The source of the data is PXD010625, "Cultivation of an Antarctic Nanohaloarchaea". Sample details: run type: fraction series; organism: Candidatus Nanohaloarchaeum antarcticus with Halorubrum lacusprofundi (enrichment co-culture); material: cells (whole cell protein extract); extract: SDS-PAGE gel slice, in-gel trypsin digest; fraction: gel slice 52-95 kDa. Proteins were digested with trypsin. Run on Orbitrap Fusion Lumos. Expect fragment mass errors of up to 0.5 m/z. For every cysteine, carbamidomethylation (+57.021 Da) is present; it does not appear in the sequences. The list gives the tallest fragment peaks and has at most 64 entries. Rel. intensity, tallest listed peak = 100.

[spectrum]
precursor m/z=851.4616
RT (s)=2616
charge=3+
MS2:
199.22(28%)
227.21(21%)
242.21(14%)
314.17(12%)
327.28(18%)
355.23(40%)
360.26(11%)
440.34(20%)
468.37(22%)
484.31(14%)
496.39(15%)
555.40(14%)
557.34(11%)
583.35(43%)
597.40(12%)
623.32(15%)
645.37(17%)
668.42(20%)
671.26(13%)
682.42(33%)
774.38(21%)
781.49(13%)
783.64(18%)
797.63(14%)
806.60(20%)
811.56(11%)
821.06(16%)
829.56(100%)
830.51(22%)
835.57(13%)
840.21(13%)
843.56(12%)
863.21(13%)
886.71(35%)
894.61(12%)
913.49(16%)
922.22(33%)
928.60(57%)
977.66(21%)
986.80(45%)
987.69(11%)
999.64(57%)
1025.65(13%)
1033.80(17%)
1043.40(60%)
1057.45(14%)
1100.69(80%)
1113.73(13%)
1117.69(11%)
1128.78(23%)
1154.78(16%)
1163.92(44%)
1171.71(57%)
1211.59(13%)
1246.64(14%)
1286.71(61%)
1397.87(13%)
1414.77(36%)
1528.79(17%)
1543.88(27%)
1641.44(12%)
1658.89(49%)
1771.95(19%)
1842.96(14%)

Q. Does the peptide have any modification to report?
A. The answer is no.

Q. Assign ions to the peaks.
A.
| m/z | ion |
|---|---|
| 829.56 | y7 |
| 1100.69 | y10 |
| 1286.71 | y12 |
| 1043.40 | y19++ |
| 1171.71 | y11 |
| 928.60 | y8 |
| 999.64 | y9 |
| 1658.89 | y15 |
| 986.80 | y18++ |
| 1163.92 | y22++ |
| 583.35 | y5 |
| 355.23 | b4 |
| 1414.77 | y13 |
| 886.71 | y16++ |
| 922.22 | y17++ |
| 682.42 | y6 |
| 199.22 | a2 |
| 1543.88 | y14 |
| 830.51 | y7 M+1 |
| 468.37 | b5 |
| 227.21 | b2 |
| 977.66 | y18-H2O++ |
| 440.34 | a5 |
| 1771.95 | y16 |
| 327.28 | a4 |
| 821.06 | y15-H2O++ |
| 496.39 | y4 |
| 1842.96 | y17 |
| 781.49 | b8 |
| 894.61 | b9 |
| 811.56 | y7-H2O |

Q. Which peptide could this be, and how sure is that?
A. IIAGILEALDEQDATAVFVSHLAR
Probability correct: 99%